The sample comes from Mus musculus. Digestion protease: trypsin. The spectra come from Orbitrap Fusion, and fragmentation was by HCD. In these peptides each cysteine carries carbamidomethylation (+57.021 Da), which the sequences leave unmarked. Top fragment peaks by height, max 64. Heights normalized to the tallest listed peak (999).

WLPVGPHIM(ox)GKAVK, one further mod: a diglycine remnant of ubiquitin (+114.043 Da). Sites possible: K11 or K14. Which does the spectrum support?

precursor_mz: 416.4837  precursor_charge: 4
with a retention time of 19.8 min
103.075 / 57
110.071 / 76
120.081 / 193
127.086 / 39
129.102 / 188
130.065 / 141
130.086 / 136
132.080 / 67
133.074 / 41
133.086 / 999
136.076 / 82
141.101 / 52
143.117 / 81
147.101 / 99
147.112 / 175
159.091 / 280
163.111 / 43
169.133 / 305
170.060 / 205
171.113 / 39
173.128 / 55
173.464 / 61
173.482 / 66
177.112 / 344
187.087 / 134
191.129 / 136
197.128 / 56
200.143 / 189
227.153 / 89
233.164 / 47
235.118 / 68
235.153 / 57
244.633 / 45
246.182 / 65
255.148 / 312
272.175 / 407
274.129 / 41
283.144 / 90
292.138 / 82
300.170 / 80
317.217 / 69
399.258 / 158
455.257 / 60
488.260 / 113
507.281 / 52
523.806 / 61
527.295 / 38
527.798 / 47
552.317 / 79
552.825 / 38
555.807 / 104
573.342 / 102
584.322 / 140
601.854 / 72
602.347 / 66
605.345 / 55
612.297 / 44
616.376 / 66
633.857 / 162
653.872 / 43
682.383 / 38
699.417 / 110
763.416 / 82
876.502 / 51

What is seen for y1+ at 147.112, y2+ at 246.182 and y3+ at 317.217 fits K11 and does not fit K14. K11 is the site: WLPVGPHIM(ox)GK(gg)AVK.

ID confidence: 99%
Assigned peaks: 110.071 [imm(H)], 129.102 [y1-H2O+], 130.086 [y1-NH3+], 147.112 [y1+], 159.091 [imm(W)], 246.182 [y2+], 272.175 [a2+], 300.170 [b2+], 317.217 [y3+], 455.257 [y12+++], 488.260 [internal PVGPH], 507.281 [y8++], 555.807 [y9++], 584.322 [y10++], 601.854 [y11-CH4SO++], 616.376 [y5+], 633.857 [y11++], 682.383 [y12++], 699.417 [y6-CH4SO+], 763.416 [y6+], 876.502 [y7+]